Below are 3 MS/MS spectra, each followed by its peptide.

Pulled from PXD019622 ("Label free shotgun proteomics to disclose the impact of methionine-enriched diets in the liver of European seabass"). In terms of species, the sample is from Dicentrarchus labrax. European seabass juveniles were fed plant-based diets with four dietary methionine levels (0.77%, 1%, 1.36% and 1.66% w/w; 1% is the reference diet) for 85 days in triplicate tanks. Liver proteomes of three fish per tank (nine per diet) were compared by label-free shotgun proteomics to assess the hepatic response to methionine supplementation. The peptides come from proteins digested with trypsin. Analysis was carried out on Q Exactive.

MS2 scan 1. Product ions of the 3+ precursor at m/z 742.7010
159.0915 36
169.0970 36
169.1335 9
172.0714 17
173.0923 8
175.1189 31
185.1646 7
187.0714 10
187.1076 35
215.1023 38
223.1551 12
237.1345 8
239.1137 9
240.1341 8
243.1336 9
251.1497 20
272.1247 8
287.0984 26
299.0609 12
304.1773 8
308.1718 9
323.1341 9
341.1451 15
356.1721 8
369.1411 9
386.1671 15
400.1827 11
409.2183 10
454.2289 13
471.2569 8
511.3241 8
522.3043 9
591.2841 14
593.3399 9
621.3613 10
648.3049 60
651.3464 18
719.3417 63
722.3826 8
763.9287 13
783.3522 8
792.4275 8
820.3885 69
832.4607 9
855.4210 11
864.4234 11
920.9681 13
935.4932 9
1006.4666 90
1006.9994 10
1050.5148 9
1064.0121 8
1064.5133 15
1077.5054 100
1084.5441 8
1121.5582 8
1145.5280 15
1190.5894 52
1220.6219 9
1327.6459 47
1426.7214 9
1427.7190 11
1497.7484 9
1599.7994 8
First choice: VN(deam)GNLETAVHLAWTAGSNNTR
Chance of being right: 98%
Fragment assignments: 1077.51 [y10], 1006.47 [y9], 820.39 [y8], 719.34 [y7], 648.30 [y6], 1190.59 [y11], 1327.65 [y12], 215.10 [b2], 159.09 [imm(W)], 187.11 [a2], 175.12 [y1], 287.10 [int. N(deam)GN], 251.15 [int. HL], 172.07 [int. GN], 386.17 [b4], 1064.51 [y20^2+i], 591.28 [y5], 920.97 [y17^2], 223.16 [int. HL-CO], 400.18 [int. N(deam)GNL], 864.42 [y16^2], 1427.72 [y13+i], 855.42 [y16-H2O^2], 409.22 [int. TAVH], 1426.72 [y13], 308.17 [int. AVH], 369.14 [b4-NH3], 243.13 [int. LE], 1220.62 [b12], 1497.75 [y14], 237.13 [int. VH], 783.35 [b8-NH3], 173.09 [int. TA], 1064.01 [y20^2], 272.12 [b3]

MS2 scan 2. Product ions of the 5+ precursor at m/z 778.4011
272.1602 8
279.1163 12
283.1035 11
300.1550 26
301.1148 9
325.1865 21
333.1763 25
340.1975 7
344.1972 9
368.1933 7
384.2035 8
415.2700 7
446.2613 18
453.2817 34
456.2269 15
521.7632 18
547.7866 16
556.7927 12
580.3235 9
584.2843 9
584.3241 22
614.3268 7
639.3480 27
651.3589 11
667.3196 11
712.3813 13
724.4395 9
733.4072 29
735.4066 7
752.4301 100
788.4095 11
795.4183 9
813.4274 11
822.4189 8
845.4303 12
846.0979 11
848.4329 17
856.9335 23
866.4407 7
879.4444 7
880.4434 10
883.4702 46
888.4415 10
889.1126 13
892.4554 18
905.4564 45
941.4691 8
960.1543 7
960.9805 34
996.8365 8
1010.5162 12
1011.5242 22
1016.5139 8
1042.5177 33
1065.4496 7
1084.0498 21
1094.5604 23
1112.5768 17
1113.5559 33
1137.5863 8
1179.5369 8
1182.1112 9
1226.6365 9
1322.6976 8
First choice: DAIKPNLMQTLEGNPVFVHAGPFANIAHGN(deam)SSILADK
Chance of being right: 98%
Fragment assignments: 752.43 [b7], 883.47 [b8], 905.46 [y9], 453.28 [int. IKPN], 960.98 [y19^2], 1113.56 [y11], 1042.52 [y10], 733.41 [y7], 639.35 [b6], 300.16 [b3], 333.18 [y3], 856.93 [y17^2], 1094.56 [b10-H2O], 1011.52 [b9], 325.19 [int. PNL], 1084.05 [y21^2], 521.76 [y10^2], 892.46 [y18^2], 446.26 [y4], 848.43 [y8], 1112.58 [b10], 547.79 [b10-H2O^2], 456.23 [int. PNLM], 556.79 [b10^2], 845.43 [y25^3], 1010.52 [y20^2], 283.10 [int. EGN-H2O], 651.36 [int. PVFVHA], 788.41 [y23^3], 888.44 [y26^3], 584.28 [int. PNLMQ], 301.11 [int. EGN], 1226.64 [y12], 724.44 [a7], 1182.11 [y23^2], 580.32 [int. PVFVH], 344.20 [int. PVF], 384.20 [int. FVH], 272.16 [a3], 866.44 [b8-NH3], 340.20 [int. KPN], 368.19 [int. GNPV], 735.41 [b7-NH3], 614.33 [int. PFANIA]

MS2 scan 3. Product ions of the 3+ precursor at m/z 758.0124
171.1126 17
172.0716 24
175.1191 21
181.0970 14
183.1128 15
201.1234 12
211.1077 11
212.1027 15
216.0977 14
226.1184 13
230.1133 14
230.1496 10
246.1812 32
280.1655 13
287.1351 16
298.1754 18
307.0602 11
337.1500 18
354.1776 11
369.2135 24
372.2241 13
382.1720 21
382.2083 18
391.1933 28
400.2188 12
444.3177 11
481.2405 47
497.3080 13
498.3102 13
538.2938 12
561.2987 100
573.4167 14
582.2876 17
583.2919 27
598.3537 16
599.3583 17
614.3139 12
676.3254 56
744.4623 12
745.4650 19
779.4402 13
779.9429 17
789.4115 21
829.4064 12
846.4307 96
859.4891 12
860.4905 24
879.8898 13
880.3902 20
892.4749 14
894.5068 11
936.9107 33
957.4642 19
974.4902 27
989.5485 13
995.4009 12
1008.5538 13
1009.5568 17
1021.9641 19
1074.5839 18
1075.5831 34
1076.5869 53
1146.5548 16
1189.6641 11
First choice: GTAGLNGTDGETTTQGLDGLSER + a sodium ion in place of a proton (+21.982 Da) (site open)
Chance of being right: 90%
Fragment assignments: 561.30 [y5], 846.43 [y8], 676.33 [y6], 936.91 [y18^2], 391.19 [y3], 974.49 [y9], 175.12 [y1], 789.41 [y7], 880.39 [y17^2+i], 957.46 [y9-NH3], 1021.96 [y20^2], 382.21 [b5-H2O], 287.14 [b4], 212.10 [b3-H2O], 230.11 [b3], 372.22 [a5], 879.89 [y17^2], 829.41 [y8-NH3], 400.22 [b5], 995.40 [b11]